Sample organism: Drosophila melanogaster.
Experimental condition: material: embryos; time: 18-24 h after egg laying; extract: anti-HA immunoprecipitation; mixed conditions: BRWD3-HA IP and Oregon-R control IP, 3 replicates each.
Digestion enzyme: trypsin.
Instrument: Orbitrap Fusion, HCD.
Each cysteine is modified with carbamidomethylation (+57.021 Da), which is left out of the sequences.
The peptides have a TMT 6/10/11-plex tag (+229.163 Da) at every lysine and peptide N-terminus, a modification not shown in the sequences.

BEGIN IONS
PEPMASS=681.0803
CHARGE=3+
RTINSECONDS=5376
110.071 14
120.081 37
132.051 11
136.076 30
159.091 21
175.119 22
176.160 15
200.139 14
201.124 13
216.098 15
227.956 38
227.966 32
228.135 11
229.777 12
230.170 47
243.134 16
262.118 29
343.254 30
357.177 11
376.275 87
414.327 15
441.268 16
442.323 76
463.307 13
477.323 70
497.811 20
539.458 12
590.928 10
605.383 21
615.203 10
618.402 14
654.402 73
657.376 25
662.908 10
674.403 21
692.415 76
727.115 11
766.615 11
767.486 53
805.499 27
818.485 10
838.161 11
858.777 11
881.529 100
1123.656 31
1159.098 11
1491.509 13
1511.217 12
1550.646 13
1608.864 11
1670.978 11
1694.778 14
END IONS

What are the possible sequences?
LVPDLNLEIISQTK, near certain, 99%

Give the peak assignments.
int. LN-CO (200.139) | int. IS (201.124) | int. SQ (216.098) | int. LN (228.135) | tag ion (230.170) | int. LE (243.134) | b1 (343.254) | int. NLE (357.177) | y1 (376.275) | a2 (414.327) | b2 (442.323) | y2 (477.323) | y3 (605.383) | b4 (654.402) | y4-H2O (674.403) | y4 (692.415) | b5 (767.486) | y5 (805.499) | b6 (881.529) | b8 (1123.656)

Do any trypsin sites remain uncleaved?
The peptide contains none.

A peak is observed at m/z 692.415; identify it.
m/z 692.415 is assigned as y4, that is, the last 4 residues (SQTK), charge 1+.

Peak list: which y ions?
y1, y2, y3, y4 and y5.

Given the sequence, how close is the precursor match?
Expected m/z 681.0818; deviation -2.2 ppm.